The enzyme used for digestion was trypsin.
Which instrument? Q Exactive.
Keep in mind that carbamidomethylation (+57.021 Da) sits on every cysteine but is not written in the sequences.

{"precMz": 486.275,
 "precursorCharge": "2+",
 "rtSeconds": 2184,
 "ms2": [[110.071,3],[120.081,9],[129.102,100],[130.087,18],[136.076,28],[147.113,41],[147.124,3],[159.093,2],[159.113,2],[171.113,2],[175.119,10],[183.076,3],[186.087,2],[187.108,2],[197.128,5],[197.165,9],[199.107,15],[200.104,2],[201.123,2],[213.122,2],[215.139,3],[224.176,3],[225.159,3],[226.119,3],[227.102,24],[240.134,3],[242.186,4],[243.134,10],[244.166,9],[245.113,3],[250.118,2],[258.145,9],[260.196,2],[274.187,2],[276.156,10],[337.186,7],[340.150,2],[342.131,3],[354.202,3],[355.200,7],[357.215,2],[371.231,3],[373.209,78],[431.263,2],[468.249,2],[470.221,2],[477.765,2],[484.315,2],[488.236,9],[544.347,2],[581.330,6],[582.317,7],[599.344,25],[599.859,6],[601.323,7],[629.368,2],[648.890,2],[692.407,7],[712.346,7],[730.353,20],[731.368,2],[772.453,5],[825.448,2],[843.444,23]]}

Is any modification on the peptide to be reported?
None to report.

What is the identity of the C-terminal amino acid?
Lysine, symbol K.

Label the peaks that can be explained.
ion	m/z
y1-H2O	129.102
y1-NH3	130.087
y1	147.113
internal PE-CO	199.107
internal LE-CO	215.139
b2-H2O	224.176
b2-NH3	225.159
internal PE	227.102
b2	242.186
internal LE	243.134
y2-H2O	258.145
y2	276.156
internal DPE	342.131
b3-NH3	354.202
y3-H2O	355.200
b3	371.231
y3	373.209
y4-H2O	470.221
precursor-NH3^2	477.765
b4	484.315
y4	488.236
b5-H2O	581.330
b5-NH3	582.317
b5	599.344
y5	601.323
y6-H2O	712.346
y6	730.353
b7	825.448
y7	843.444

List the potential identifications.
KLELDPEK - 0.99